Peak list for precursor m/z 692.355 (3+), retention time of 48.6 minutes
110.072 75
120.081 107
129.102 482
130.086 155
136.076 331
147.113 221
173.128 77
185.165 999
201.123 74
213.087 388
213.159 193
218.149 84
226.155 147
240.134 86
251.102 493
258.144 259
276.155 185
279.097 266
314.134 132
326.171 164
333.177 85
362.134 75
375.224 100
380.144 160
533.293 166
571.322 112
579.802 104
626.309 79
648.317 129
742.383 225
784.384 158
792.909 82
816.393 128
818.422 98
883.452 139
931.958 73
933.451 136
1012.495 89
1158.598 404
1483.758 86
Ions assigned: y1 at 147.113 | y2 at 276.155 | y3 at 375.224 | y5 at 533.293 | y6 at 648.317 | y8 at 818.422 | y9 at 933.451 | y11 at 1158.598 | y11^2+ at 579.802 | y14 at 1483.758 | y14^2+ at 742.383 | y15^2+ at 792.909 | y17^2+ at 931.958 | b2 at 213.159 | y1-H2O at 129.102 | y1-NH3 at 130.086 | y2-H2O at 258.144 | a2 at 185.165 | PD internal at 213.087 | PK internal at 226.155 | N(deam)Y-CO internal at 251.102 | N(deam)Y internal at 279.097 | TPD internal at 314.134 | PDL internal at 326.171 | N(deam)YT-H2O internal at 362.134 | N(deam)YT internal at 380.144 | PKDAVD internal at 626.309 | immonium Y at 136.076
Sequence: IVN(deam)YTPDLPKDAVDSAVEK (confident)
Mods: deamidation on N3; Molecular formula: C92H147N21O33; Calculated monoisotopic mass: 2074.0470 Da; Intensity explained: 84%; Bonds covered: 11 of 18; Protein match: Stromelysin-1 (MMP3, P08254); Residues: 118-136; Protein's organism: Homo sapiens; Precursor neutral mass: 2074.043 Da; Order taken from the database: I1-V2, N3-Y4, P6-L8, P9-K10, A12-V13, S15-A16

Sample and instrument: Organism: Homo sapiens. Sample details: material: cell culture supernatant; extract: secreted protein fraction; treatment: interleukin 1-beta; method: data-dependent LC-MS/MS, Q Exactive, label-free. Proteolysis: trypsin. Fragmented by HCD.